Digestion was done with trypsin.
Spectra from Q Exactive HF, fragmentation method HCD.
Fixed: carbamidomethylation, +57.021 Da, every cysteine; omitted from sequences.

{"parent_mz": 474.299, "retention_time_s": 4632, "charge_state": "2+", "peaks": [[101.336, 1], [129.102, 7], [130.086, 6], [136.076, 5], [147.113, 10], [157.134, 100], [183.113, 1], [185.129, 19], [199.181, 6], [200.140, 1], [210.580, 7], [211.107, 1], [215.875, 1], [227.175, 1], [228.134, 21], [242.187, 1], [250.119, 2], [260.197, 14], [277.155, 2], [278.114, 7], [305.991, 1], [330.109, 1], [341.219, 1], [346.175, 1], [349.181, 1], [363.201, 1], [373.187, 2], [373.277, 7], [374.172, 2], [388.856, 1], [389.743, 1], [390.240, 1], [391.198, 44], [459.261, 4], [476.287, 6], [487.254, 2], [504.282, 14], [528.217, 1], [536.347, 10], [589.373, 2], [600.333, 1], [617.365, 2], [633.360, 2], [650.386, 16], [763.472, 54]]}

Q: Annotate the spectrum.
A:
| m/z | ion |
|---|---|
| 129.10 | y1-H2O |
| 130.09 | y1-NH3 |
| 136.08 | immonium Y |
| 147.11 | y1 |
| 157.13 | a2 |
| 185.13 | b2 |
| 199.18 | int. IL-CO |
| 200.14 | int. LN-CO |
| 227.18 | int. IL |
| 228.13 | int. LN |
| 242.19 | y2-H2O |
| 250.12 | int. NY-CO |
| 260.20 | y2 |
| 277.16 | int. YL |
| 278.11 | int. NY |
| 341.22 | int. ILN |
| 373.28 | y3 |
| 390.24 | int. YLL |
| 391.20 | int. LNY |
| 504.28 | int. ILNY |
| 536.35 | y4 |
| 633.36 | y5-NH3 |
| 650.39 | y5 |
| 763.47 | y6 |

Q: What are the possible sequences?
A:
1. AILNYLLK (0.99)

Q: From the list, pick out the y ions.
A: y1, y2, y3, y4, y5 and y6.

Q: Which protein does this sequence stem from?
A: Sodium:phosphate symporter (CD630_32860, Q180D0), residues 386 to 393.

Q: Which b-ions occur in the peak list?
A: b2.

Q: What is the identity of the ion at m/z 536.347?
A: What appears at m/z 536.347 is y4, namely the last 4 residues (YLLK), charge 1+.